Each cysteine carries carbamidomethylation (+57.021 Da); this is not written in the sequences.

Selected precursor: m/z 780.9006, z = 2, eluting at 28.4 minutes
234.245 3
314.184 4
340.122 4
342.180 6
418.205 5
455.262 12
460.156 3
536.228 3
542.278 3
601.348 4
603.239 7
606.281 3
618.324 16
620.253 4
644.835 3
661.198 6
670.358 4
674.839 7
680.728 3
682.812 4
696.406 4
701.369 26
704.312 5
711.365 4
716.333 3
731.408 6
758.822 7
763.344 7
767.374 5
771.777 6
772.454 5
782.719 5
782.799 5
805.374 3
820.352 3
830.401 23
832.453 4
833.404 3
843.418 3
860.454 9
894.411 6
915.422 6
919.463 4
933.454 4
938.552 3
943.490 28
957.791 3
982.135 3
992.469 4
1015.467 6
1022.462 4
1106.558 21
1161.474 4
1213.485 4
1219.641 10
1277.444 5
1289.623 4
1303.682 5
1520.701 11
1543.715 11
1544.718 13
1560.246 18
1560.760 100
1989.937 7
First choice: NQVLYLEPSVGDAR
Chance of being right: 90%
Mods: none
Formula: C68H109N19O23
Matched intensity: 33%
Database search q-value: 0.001
Explained peaks: 418.205 y4 | 701.369 y7 | 830.401 y8 | 943.490 y9 | 1106.558 y10 | 1219.641 y11 | 342.180 b3 | 455.262 b4 | 618.324 b5 | 731.408 b6 | 860.454 b7 | 843.418 b7-NH3 | 314.184 a3 | 832.453 a7

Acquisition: The sample analysed here came from Phytophthora nicotianae. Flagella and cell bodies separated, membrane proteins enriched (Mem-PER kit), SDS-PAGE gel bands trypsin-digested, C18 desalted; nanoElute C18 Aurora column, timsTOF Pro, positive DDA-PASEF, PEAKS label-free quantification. Proteolysis was carried out with trypsin. Analysis was carried out on timsTOF Pro.